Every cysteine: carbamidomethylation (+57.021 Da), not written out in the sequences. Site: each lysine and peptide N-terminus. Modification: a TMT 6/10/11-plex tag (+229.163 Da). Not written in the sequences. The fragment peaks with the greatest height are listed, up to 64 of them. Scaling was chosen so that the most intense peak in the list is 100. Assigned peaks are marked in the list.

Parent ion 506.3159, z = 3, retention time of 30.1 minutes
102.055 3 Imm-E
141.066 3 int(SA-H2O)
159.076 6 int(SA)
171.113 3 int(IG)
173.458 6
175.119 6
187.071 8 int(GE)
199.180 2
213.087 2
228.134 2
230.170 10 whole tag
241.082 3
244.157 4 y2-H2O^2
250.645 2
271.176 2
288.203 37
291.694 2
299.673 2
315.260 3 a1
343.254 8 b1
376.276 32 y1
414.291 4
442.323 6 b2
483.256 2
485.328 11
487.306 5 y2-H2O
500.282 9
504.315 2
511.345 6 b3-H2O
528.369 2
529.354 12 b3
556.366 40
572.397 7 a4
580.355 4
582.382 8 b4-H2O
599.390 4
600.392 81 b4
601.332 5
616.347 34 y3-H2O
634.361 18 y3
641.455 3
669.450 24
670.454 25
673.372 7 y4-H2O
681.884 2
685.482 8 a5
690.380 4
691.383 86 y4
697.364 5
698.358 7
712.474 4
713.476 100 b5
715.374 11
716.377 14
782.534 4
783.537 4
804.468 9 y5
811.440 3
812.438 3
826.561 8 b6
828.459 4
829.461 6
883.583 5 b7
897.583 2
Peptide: LVSALIGEEK
Conf.: high
Mods: only the fixed ones
Formula: C63[13C]8H123N13[15N]2O20
Share of listed intensity explained: 64%
Protein: A-kinase anchor protein 4 (AKAP4, Q5JQC9)
Order taken from the database: none

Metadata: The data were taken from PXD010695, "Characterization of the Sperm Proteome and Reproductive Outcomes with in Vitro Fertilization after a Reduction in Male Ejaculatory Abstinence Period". The sample derives from Homo sapiens. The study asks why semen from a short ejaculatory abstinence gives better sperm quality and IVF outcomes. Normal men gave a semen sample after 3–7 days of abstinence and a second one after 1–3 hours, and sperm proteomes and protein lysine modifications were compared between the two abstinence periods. Experimental condition: material: sperm from semen; clinical group: normal. Digestion protease: trypsin. These are HCD spectra acquired on Orbitrap Fusion.